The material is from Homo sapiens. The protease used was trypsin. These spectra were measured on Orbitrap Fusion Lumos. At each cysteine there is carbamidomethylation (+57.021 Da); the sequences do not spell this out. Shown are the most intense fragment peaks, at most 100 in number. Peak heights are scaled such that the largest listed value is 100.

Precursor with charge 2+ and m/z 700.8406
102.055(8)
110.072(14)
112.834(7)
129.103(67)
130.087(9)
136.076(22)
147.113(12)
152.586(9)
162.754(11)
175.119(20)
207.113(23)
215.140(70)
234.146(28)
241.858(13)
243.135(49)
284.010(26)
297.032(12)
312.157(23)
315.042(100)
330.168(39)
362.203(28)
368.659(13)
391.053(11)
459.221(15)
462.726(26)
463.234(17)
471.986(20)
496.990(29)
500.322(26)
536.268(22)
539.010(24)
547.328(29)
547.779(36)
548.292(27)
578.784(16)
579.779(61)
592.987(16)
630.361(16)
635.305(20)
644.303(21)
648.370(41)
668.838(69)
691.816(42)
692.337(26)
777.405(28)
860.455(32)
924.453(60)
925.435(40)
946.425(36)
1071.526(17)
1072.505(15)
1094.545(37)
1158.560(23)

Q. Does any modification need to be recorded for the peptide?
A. Yes, this peptide has oxidation on M5.

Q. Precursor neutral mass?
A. Computed: 1399.667 Da. Method: (m/z − 1.00728) × 2.

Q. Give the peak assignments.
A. y1+ = 147.113, y2+ = 234.146, y4+ = 362.203, y6+ = 547.328, y7+ = 648.370, y8+ = 777.405, y9+ = 924.453, y9++ = 462.726, y10+ = 1071.526, y10++ = 536.268, y11+ = 1158.560, y11++ = 579.779, y12++ = 644.303, b2+ = 243.135, b3+ = 330.168, y1-H2O+ = 129.103, y1-NH3+ = 130.087, y7-H2O+ = 630.361, y9-CH4SO+ = 860.455, y11-CH4SO+ = 1094.545, y11-CH4SO++ = 547.779, y12-H2O++ = 635.305, b3-H2O+ = 312.157, b4-H2O+ = 459.221, a2+ = 215.140, p-NH3++ = 692.337, Imm-E = 102.055

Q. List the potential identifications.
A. LESFM(ox)ETGKGASK, very strong, 99%